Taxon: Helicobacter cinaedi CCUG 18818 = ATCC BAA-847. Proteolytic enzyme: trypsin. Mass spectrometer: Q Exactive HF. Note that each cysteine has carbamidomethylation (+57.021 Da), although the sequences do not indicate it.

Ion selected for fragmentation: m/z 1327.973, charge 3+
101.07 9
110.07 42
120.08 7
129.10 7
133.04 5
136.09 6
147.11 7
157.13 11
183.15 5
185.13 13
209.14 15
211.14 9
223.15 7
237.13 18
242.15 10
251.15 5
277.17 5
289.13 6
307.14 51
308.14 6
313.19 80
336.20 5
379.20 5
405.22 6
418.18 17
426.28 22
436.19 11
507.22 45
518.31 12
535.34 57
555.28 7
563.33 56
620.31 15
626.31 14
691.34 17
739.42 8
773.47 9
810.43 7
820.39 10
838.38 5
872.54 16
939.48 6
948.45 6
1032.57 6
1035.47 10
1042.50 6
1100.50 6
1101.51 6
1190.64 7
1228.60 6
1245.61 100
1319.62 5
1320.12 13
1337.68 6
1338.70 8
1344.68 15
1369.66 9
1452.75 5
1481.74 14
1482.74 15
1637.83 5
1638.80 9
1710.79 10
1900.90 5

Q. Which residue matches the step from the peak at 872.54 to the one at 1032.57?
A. Gap 160.03: cysteine (C) with carbamidomethylation, residue mass 160.03.

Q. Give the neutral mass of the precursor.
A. 3980.897 Da, where the mass equals 3 times (m/z − 1.00728).

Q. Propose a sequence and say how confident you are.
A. AIQLHPLVCSAFNADFDGDQMAVHVPLSQEAIAECK
Reliability: 0.99
Could also be: nothing close

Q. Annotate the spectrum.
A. [(1245.61, "y_11"), (313.19, "b_3"), (535.34, "a_5"), (563.33, "b_5"), (307.14, "y_2"), (507.22, "y_4"), (110.07, "imm. H"), (426.28, "b_4"), (237.13, "int. VH"), (418.18, "y_3-H2O"), (691.34, "y_6"), (872.54, "b_8"), (1344.68, "y_12"), (1482.74, "y_13 iso1"), (620.31, "y_5"), (209.14, "int. VH-CO"), (626.31, "int. PLSQEA"), (1481.74, "y_13"), (1320.12, "b_24(2+) iso1"), (185.13, "b_2"), (157.13, "a_2"), (436.19, "y_3"), (1035.47, "y_9"), (242.15, "int. IQ"), (820.39, "y_7"), (773.47, "b_7"), (101.07, "imm. Q"), (211.14, "int. PL"), (1190.64, "b_11"), (555.28, "int. PLSQE"), (223.15, "int. LH-CO"), (120.08, "imm. F"), (129.10, "y_1-H2O"), (147.11, "y_1"), (289.13, "y_2-H2O"), (1228.60, "y_11-NH3"), (1032.57, "b_9"), (948.45, "y_8"), (133.04, "imm. C(cam)"), (1637.83, "b_15"), (183.15, "int. PL-CO"), (336.20, "int. VHV"), (1319.62, "b_24(2+)"), (251.15, "int. LH")]